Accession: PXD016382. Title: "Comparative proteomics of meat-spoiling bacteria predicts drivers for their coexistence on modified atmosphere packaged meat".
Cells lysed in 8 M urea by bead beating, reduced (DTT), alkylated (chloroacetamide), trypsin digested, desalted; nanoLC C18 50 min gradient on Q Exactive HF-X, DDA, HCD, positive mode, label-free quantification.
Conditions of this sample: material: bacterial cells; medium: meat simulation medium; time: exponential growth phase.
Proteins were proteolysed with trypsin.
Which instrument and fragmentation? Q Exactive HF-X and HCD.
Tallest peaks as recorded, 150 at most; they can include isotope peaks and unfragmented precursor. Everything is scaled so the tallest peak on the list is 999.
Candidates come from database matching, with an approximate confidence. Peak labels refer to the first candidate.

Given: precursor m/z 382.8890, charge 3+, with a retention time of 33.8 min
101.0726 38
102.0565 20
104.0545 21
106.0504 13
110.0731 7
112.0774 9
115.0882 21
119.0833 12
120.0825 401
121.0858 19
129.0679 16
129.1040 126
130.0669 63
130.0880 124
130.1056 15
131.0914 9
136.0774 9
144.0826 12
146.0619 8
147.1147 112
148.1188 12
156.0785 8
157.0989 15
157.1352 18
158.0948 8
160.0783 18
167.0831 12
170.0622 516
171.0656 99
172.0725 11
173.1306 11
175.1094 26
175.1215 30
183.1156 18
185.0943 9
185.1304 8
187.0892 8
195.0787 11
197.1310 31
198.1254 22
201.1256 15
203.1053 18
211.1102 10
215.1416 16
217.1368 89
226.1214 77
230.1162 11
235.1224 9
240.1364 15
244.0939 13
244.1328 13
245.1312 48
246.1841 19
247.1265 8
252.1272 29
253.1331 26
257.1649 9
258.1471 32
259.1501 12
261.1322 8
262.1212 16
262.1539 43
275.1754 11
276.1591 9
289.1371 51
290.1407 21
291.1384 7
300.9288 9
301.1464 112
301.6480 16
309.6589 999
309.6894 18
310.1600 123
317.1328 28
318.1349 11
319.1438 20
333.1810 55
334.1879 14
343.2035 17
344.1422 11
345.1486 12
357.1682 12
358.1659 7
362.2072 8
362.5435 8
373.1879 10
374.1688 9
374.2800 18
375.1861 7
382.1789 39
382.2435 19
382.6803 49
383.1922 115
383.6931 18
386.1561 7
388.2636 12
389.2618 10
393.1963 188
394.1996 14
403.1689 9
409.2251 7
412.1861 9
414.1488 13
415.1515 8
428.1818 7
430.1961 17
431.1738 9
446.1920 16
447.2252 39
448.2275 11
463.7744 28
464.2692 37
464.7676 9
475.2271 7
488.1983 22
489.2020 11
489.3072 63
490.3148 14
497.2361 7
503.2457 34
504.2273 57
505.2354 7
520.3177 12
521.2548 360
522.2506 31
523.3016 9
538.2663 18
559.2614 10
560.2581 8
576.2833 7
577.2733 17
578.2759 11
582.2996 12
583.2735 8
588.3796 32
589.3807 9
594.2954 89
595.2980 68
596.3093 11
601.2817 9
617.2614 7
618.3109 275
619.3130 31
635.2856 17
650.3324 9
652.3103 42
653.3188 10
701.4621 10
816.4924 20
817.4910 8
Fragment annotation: 101.07 is Q immonium; 129.10 is y1-H2O; 130.09 is y1-NH3; 130.11 is y1-H2O M+1; 131.09 is y1-NH3 M+1; 147.11 is y1; 148.12 is y1 M+1; 175.11 is a2; 185.09 is b2-H2O; 203.11 is b2; 246.18 is y2; 374.28 is y3; 428.18 is b4-H2O; 446.19 is b4; 463.77 is y8-H2O++; 464.27 is y8-NH3++; 464.77 is y8-NH3++ M+1; 489.31 is y4; 490.31 is y4 M+1; 523.30 is y9++; 588.38 is y5; 589.38 is y5 M+1; 701.46 is y6; 816.49 is y7; 817.49 is y7 M+1
Possible peptides:
1. TTQDLVDKVK - 90%
Calculated mass: 1145.6292 Da | Intensity explained: 13% | Cleavages seen: 9 of 9 | Precursor neutral mass: 1145.645 Da | Residues whose order the peaks leave open: none